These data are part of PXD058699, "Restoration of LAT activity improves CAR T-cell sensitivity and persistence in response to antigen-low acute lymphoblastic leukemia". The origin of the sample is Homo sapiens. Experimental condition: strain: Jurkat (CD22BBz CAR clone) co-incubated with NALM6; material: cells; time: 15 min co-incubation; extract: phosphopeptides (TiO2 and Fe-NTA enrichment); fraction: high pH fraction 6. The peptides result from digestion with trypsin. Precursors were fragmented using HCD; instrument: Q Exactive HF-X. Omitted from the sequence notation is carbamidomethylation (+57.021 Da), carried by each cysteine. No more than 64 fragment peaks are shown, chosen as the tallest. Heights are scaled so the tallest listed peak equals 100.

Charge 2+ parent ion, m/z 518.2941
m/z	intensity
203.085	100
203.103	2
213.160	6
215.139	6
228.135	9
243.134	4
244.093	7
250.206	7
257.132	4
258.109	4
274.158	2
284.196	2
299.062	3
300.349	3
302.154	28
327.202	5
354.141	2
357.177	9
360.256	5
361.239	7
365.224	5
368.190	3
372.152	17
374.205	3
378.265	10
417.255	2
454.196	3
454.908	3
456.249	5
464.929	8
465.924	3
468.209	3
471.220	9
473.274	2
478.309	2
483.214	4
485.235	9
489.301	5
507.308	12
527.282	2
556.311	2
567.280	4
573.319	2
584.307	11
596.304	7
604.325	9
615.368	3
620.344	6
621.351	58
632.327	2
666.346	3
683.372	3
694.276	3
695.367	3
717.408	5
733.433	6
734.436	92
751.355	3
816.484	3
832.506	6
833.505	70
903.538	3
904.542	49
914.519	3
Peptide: MAVLNEQVK(+4.03)
Probability: 0.99
PTMs: a SILAC label on K9 | Molecular formula: C44H74[2H]4N12O14S | Theoretical neutral mass: 1034.5732 Da | Precursor mass error: +0.4 ppm | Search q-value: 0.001 | From protein: Nuclear autoantigenic sperm protein (NASP, P49321) | Protein positions: 618-626 | Species: Homo sapiens | Order not shown by the fragments: V8-K9
Fragment matches:
203.085 b2
734.436 y6
833.505 y7
621.351 y5
904.542 y8
302.154 b3
372.152 internal-NEQ
507.308 y4
378.265 y3
357.177 internal-LNE
604.325 y5-NH3
485.235 internal-LNEQ
471.220 internal-NEQV
228.135 internal-LN
361.239 y3-NH3
244.093 internal-NE
250.206 y2
213.160 internal-VL
489.301 y4-H2O
360.256 y3-H2O
717.408 y6-NH3
456.249 internal-VLNE
327.202 internal-VLN
258.109 internal-EQ
816.484 y7-NH3
274.158 a3
354.141 internal-NEQ-H2O
417.255 y7++
284.196 internal-AVL